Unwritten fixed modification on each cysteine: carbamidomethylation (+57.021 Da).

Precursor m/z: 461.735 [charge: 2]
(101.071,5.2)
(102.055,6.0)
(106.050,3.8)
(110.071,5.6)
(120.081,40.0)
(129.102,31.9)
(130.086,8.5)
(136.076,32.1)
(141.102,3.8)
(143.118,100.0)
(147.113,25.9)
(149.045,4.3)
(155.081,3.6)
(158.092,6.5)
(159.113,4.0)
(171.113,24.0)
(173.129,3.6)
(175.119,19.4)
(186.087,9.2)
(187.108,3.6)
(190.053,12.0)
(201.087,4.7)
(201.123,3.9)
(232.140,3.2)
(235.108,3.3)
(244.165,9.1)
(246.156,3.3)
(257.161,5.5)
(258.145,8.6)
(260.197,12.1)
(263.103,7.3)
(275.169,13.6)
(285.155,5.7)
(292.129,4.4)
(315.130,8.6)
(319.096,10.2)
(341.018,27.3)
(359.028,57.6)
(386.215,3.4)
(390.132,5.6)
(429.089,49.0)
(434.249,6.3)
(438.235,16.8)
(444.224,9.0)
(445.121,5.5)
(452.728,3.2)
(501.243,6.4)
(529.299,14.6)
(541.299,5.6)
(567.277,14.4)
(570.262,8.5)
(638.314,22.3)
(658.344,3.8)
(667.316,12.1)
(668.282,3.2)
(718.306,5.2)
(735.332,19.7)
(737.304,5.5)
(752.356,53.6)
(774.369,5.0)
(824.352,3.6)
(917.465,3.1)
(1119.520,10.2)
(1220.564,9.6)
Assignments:
m/z 147.11: y1 +K
m/z 275.17: y2 +Q
m/z 438.24: y3 +Y
m/z 567.28: y4 +E
m/z 638.31: y5 +A
m/z 752.36: y6 +N
m/z 171.11: b2 +GL
m/z 285.16: b3 +N
m/z 129.10: y1-18
m/z 130.09: y1-17
m/z 258.15: y2-17
m/z 735.33: y6-17
m/z 143.12: a2
m/z 257.16: a3
m/z 452.73: p-18^2
m/z 158.09: NA-28 internal
m/z 186.09: NA internal
m/z 201.09: AE internal
m/z 292.13: YQ internal
m/z 315.13: NAE internal
m/z 101.07: imm. Q
m/z 102.06: imm. E
m/z 136.08: imm. Y
ID: GLNAEYQK
Estimated probability: 99%
Modified residues: none
Formula: C40H63N11O14
Theoretical neutral mass: 921.4556 Da
Bonds covered: 6 of 7
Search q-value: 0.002
Observed mass: 921.455 Da
Residues the ladder does not order: G1-L2

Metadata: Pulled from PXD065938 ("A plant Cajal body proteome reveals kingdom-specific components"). The sample was prepared from Nicotiana benthamiana. Sample conditions: material: leaf nuclear fractions and isolated Cajal bodies; extract: fluorescence-activated sorted nuclei and particles, crosslink reversed; method: label-free, Orbitrap Exploris 480, top20 HCD; pooled peak list. Enzymatic digestion was performed using trypsin. Fragments with a clear isotope pattern were recalculated as singly charged ions.